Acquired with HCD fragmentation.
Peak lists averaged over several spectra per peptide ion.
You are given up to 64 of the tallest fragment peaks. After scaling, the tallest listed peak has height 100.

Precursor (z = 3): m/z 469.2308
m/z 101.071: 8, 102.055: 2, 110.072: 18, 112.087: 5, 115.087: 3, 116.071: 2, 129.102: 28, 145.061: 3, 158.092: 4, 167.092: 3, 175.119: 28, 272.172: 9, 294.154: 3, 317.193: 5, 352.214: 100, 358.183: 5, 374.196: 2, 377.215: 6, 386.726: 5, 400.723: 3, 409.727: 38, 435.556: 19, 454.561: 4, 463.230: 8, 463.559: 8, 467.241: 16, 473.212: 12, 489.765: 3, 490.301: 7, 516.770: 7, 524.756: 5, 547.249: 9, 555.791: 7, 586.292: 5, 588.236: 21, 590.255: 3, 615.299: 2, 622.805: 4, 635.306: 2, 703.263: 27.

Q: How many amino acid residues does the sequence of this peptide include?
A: 13 residues long.

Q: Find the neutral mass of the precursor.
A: 1404.671 Da [(m/z − 1.00728) × 3].

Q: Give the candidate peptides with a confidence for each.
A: SGGRN[+0.9840]N[+0.9840]N[+0.9840]GRITTR
Confidence: 99%

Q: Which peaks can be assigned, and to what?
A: immonium R-NH3 = 112.087, b(2) = 145.061, y(1)-NH3 = 158.092, y(1) = 175.119, y(6)++ = 352.214, b(4) = 358.183, y(3) = 377.215, y(7)-H2O++ = 400.723, y(7)++ = 409.727, prec-H2O+++ = 463.230, prec-NH3+++ = 463.559, y(8)++ = 467.241, b(5) = 473.212, y(4) = 490.301, y(9)++ = 524.756, b(6) = 588.236, y(11)-NH3++ = 622.805, b(7) = 703.263

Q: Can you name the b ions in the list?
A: b2, b4, b5, b6 and b7.

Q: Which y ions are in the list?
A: y1, y3, y4, y6, y7, y8 and y9.